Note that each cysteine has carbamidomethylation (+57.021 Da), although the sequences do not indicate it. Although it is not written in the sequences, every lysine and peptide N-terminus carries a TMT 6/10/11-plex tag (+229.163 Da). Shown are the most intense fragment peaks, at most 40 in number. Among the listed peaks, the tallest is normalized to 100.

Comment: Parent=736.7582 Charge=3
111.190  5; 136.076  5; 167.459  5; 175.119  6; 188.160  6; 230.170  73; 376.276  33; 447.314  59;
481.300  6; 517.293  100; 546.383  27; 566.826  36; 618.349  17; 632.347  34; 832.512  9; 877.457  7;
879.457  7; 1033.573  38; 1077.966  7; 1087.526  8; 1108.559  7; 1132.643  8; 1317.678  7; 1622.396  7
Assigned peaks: 376.28 [y1 +K], 447.31 [y2 +A], 546.38 [y3 +V], 832.51 [y6 +GTQ], 1033.57 [b5], 517.29 [b5²⁺], 1132.64 [b6 +V], 566.83 [b6²⁺], 632.35 [b7²⁺ +M], 230.17 [tag ion]
Sequences that fit:
#1 MKAEDVMIGTQVAK (prob. 99%)
Mods: only the fixed ones; Intensity explained: 81%; Species: Danio rerio; Observed mass: 2207.253 Da; Order not shown by the fragments: M1-D5, G9-Q11

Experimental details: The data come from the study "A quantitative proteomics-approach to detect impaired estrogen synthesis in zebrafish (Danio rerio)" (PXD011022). Source species: Danio rerio. Sample details: material: testis; time: 21 days exposure. Proteolytic enzyme: trypsin. Measurements were performed with Q Exactive as the instrument.